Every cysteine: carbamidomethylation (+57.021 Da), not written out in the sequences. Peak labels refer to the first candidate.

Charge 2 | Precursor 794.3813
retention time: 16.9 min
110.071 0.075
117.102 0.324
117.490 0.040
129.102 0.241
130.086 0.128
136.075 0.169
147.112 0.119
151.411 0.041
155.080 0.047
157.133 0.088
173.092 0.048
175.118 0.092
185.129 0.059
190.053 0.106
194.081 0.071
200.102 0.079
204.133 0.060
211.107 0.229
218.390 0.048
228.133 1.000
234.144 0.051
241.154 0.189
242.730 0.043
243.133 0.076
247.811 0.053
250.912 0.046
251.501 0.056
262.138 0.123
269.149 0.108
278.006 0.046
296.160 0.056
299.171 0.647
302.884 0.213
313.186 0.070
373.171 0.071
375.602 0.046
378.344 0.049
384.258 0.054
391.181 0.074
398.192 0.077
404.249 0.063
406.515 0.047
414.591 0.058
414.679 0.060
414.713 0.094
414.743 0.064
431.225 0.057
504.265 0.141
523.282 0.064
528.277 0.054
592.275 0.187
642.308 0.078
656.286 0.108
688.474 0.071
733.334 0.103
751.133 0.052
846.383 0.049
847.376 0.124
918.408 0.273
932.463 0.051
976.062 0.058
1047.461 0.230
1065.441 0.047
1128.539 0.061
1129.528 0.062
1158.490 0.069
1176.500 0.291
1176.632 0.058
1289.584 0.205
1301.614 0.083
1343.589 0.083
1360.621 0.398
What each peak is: 147.11 = y1+ +K; 262.14 = y2+ +N[Deamidated]; 391.18 = y3+ +E; 504.27 = y4+ +L; 733.33 = y6+ +ND; 847.38 = y7+ +N; 918.41 = y8+ +A; 1047.46 = y9+ +E; 1176.50 = y10+ +E; 1289.58 = y11+ +L; 1360.62 = y12+ +A; 228.13 = b2+ +VQ; 299.17 = b3+ +A; 129.10 = y1-H2O+; 130.09 = y1-NH3+; 373.17 = y3-H2O+; 1158.49 = y10-H2O+; 1343.59 = y12-NH3+; 211.11 = b2-NH3+; 523.28 = b5-H2O+; 157.13 = int. AL-CO; 185.13 = int. AL; 200.10 = int. QA; 243.13 = int. LE; 313.19 = int. QAL
Sequence: VQALEEANNDLEN[Deamidated]K [0.99]
Formula: C65H106N18O28
Calculated mass: 1586.7424 Da
Cleavages seen: 11 of 13
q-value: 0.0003
Protein match: Keratin, type I cytoskeletal 9 (KRT9, P35527)
Position in protein: 171-184
Organism: Homo sapiens
Measured neutral mass: 1586.748 Da

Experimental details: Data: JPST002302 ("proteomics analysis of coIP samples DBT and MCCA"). Source species: Mus musculus. Experimental condition: genotype: wild type; treatment: IgG control pull-down. Proteolysis: trypsin. For these measurements the instrument was Q Exactive and fragmentation was done by HCD.